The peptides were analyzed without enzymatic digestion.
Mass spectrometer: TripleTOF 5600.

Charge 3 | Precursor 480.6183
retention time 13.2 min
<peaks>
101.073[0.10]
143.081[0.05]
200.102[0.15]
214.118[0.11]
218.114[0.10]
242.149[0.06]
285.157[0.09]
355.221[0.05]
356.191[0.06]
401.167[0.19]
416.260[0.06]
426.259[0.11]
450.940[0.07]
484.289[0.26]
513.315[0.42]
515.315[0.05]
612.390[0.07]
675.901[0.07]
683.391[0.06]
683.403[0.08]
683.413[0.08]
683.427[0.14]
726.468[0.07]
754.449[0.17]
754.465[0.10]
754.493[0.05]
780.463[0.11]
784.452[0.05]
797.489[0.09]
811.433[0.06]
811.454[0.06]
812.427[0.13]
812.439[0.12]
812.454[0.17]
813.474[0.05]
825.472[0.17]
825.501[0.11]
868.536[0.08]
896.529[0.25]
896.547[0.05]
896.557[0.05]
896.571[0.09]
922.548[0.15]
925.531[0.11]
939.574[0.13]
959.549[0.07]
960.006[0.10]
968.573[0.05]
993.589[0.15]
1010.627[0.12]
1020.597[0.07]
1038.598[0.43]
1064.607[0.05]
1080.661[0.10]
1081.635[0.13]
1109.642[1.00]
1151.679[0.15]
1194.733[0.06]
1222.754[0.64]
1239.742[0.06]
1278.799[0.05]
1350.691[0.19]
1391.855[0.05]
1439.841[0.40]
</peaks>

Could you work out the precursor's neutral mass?
Subtract 1.00728 from the m/z and multiply the result by 3: 1438.833 Da.

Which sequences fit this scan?
LRVDKAAAAAAALQA (prob. 99%)

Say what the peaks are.
200.102 [y2-H2O], 214.118 [int AAA], 218.114 [y2], 285.157 [int AAAA], 484.289 [b4], 612.390 [b5], 675.901 [b14++], 683.413 [b6], 726.468 [a7], 754.449 [b7], 811.433 [y10-NH3], 825.501 [b8], 868.536 [a9], 896.529 [b9], 1020.597 [b11-H2O], 1038.598 [b11], 1109.642 [b12], 1439.841 [prec]

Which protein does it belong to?
Large ribosomal subunit protein uL4 (RPL4, P36578), residues 349 to 363.

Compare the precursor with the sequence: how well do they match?
Computed m/z 480.6158, giving +5.2 ppm error.

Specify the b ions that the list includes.
b4, b5, b6, b7, b8, b9, b11, b12 and b14.

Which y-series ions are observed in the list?
y2.